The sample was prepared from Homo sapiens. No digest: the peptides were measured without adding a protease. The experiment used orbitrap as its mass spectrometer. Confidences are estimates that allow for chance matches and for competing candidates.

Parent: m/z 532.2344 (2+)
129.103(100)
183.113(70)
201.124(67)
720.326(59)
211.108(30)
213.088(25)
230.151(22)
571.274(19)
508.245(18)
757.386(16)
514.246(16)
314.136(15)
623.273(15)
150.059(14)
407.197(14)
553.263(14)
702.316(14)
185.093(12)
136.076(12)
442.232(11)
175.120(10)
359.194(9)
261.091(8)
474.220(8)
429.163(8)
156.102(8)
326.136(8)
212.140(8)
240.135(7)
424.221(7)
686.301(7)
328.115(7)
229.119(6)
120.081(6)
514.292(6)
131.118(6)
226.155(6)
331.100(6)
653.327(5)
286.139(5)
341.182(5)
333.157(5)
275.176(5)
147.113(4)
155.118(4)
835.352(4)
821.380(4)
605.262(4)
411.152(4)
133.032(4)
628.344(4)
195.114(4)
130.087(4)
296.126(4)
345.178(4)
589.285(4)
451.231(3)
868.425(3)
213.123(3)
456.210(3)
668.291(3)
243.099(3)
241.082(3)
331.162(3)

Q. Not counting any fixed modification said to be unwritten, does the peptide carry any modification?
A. No.

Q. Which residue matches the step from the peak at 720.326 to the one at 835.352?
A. Gap 115.026: aspartate (D), residue mass 115.027.

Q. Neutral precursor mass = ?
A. It is 1062.454 Da, since (m/z − 1.00728) × 2 gives that value.

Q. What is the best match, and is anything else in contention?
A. EVDPDTKEM (confident, 99%)

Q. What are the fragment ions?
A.
| m/z | ion |
|---|---|
| 201.124 | a2 |
| 720.326 | y6 |
| 211.108 | b2-H2O |
| 571.274 | internal PDTKE |
| 508.245 | y4 |
| 314.136 | internal PDT |
| 623.273 | y5 |
| 150.059 | y1 |
| 407.197 | y3 |
| 702.316 | y6-H2O |
| 442.232 | internal PDTK |
| 359.194 | internal TKE |
| 261.091 | y2-H2O |
| 474.220 | internal DTKE |
| 429.163 | internal DPDT |
| 326.136 | b3-H2O |
| 328.115 | internal DPD |
| 229.119 | b2 |
| 341.182 | internal TKE-H2O |
| 835.352 | y7 |
| 605.262 | y5-H2O |
| 296.126 | internal PDT-H2O |
| 345.178 | internal DTK |

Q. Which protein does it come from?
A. Small ribosomal subunit protein eS17 (RPS17, P08708), residues 97 to 105.

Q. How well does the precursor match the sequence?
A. Theory gives m/z 532.2342; the error is then +0.3 ppm.